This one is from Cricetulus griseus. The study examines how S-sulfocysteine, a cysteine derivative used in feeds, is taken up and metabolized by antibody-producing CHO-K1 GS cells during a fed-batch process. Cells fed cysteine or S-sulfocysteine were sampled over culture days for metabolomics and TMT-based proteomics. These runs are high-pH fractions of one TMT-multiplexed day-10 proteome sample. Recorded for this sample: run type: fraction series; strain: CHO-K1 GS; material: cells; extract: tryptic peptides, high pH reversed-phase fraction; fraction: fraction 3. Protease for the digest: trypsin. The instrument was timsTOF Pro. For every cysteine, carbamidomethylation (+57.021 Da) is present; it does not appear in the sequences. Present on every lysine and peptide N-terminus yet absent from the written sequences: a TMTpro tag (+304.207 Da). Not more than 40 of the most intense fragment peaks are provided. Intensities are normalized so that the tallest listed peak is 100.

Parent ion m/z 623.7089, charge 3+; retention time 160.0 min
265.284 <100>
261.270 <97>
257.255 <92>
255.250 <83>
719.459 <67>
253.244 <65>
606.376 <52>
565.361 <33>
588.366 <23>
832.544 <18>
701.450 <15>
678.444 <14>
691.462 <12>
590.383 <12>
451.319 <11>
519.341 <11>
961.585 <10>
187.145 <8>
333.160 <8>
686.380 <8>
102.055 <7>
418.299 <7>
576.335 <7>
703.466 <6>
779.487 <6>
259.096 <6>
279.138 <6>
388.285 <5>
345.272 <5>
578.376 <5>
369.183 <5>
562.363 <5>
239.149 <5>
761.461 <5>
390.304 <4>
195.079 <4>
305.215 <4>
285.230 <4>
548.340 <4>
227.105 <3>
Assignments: 719.459 [b4], 606.376 [b3], 565.361 [y2], 588.366 [b3-H2O], 832.544 [b5], 701.450 [b4-H2O], 678.444 [y3], 691.462 [a4], 451.319 [y1], 519.341 [b2], 961.585 [b6], 102.055 [imm E], 418.299 [b1], 779.487 [y4], 578.376 [a3], 390.304 [a1], 305.215 [cleaved tag], 548.340 [y2-NH3]
Peptide candidates:
1. LTSLLEETLNK - near certain
Theoretical neutral mass: 1868.1116 Da; Precursor mass error: -3.6 ppm; Intensity explained: 36%; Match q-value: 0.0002; Organism: Cricetulus griseus; Precursor neutral mass: 1868.105 Da